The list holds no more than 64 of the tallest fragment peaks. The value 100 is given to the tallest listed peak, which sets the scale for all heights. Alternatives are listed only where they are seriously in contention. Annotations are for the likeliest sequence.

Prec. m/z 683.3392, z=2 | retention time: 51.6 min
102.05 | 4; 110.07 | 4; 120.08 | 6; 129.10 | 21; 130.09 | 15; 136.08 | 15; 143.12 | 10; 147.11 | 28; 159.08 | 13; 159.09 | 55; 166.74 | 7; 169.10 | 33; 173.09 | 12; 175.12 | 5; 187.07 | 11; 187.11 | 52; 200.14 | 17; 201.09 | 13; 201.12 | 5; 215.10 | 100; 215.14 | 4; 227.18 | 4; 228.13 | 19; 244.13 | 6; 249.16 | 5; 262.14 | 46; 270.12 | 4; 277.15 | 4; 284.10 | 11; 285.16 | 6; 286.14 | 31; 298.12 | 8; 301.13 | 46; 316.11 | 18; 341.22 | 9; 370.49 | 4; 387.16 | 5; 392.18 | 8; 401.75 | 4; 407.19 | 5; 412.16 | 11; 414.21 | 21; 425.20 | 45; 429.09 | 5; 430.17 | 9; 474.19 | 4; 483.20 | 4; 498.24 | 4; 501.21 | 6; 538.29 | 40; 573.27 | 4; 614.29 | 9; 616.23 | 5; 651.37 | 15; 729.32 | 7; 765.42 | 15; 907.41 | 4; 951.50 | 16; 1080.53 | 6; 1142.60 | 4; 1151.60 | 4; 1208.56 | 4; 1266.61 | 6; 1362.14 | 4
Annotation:
m/z 215.10: b2
m/z 159.09: imm(W)
m/z 187.11: a2
m/z 301.13: WN internal
m/z 262.14: y2
m/z 425.20: y3
m/z 538.29: y4
m/z 286.14: b3
m/z 147.11: y1
m/z 129.10: y1-H2O
m/z 414.21: WNI internal
m/z 228.13: NI internal
m/z 316.11: DAE internal
m/z 200.14: NI-CO internal
m/z 951.50: y7
m/z 651.37: y5
m/z 765.42: y6
m/z 130.09: y1-NH3
m/z 136.08: imm(Y)
m/z 159.08: DA-CO internal
m/z 201.09: AE internal
m/z 173.09: AE-CO internal
m/z 412.16: EWN-H2O internal
m/z 187.07: DA internal
m/z 341.22: NIL internal
m/z 430.17: EWN internal
m/z 392.18: LYD internal
m/z 501.21: AEWN internal
m/z 244.13: y2-H2O
m/z 1266.61: y10
m/z 249.16: LY-CO internal
m/z 407.19: y3-H2O
m/z 387.16: AEW internal
m/z 102.05: imm(E)
m/z 227.18: IL internal
m/z 277.15: LY internal
Interpretation: VDAEWNILYDK
Reliability: firm
Mods: none
Molecular formula: C63H92N14O20
Calculated monoisotopic mass: 1364.6612 Da
Precursor error: +1.9 ppm
Explained intensity: 81%
Cleavages seen: 10 of 10
Organism: Homo sapiens

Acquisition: The biological material was derived from Homo sapiens. Sample conditions: clinical group: histologically normal; time: adult; material: monocytes; extract: basic reversed-phase peptide fractionation; method: basic reversed-phase fractionation, LTQ Orbitrap Velos; fraction: 06. The fragments were produced by HCD.